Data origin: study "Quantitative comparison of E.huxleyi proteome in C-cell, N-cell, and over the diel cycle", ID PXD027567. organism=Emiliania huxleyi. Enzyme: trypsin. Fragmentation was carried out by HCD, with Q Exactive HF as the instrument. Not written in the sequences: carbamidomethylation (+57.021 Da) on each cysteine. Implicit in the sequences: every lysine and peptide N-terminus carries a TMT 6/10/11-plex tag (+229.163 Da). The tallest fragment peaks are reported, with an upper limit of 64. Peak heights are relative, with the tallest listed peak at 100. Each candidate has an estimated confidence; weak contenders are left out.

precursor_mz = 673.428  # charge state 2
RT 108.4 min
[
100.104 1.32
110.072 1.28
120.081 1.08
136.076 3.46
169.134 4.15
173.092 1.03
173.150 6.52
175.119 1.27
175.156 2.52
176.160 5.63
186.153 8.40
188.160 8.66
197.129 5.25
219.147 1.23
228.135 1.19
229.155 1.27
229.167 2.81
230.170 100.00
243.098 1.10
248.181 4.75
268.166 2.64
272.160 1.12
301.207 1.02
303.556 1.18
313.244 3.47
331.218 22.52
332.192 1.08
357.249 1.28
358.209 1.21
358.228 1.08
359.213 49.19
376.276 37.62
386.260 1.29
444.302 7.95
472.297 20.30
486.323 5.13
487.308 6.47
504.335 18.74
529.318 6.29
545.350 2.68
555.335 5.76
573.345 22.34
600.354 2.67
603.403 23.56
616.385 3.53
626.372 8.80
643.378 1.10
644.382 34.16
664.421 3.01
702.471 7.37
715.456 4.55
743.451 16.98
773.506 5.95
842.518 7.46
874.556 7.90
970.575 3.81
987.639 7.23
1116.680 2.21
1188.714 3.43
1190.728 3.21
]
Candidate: ELTAVVQK 0.99
Molecular formula: C55[13C]8H110N12[15N]2O17 | Calculated monoisotopic mass: 1344.8382 Da | Bonds covered: 7 of 7 | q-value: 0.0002 | Residues whose order the peaks leave open: none
Interpreted peaks:
[
100.104 1.32 = ?
110.072 1.28 = ?
120.081 1.08 = ?
136.076 3.46 = ?
169.134 4.15 = ?
173.092 1.03 = internal TA
173.150 6.52 = ?
175.119 1.27 = ?
175.156 2.52 = ?
176.160 5.63 = ?
186.153 8.40 = ?
188.160 8.66 = ?
197.129 5.25 = ?
219.147 1.23 = ?
228.135 1.19 = internal VQ
229.155 1.27 = ?
229.167 2.81 = ?
230.170 100.00 = whole tag
243.098 1.10 = ?
248.181 4.75 = ?
268.166 2.64 = ?
272.160 1.12 = internal TAV
301.207 1.02 = ?
303.556 1.18 = ?
313.244 3.47 = ?
331.218 22.52 = a1
332.192 1.08 = ?
357.249 1.28 = ?
358.209 1.21 = ?
358.228 1.08 = ?
359.213 49.19 = b1
376.276 37.62 = y1
386.260 1.29 = ?
444.302 7.95 = a2
472.297 20.30 = b2
486.323 5.13 = y2-H2O
487.308 6.47 = y2-NH3
504.335 18.74 = y2
529.318 6.29 = ?
545.350 2.68 = a3
555.335 5.76 = b3-H2O
573.345 22.34 = b3
600.354 2.67 = ?
603.403 23.56 = y3
616.385 3.53 = a4
626.372 8.80 = b4-H2O
643.378 1.10 = ?
644.382 34.16 = b4
664.421 3.01 = parent-H2O++
702.471 7.37 = y4
715.456 4.55 = a5
743.451 16.98 = b5
773.506 5.95 = y5
842.518 7.46 = b6
874.556 7.90 = y6
970.575 3.81 = b7
987.639 7.23 = y7
1116.680 2.21 = ?
1188.714 3.43 = ?
1190.728 3.21 = ?
]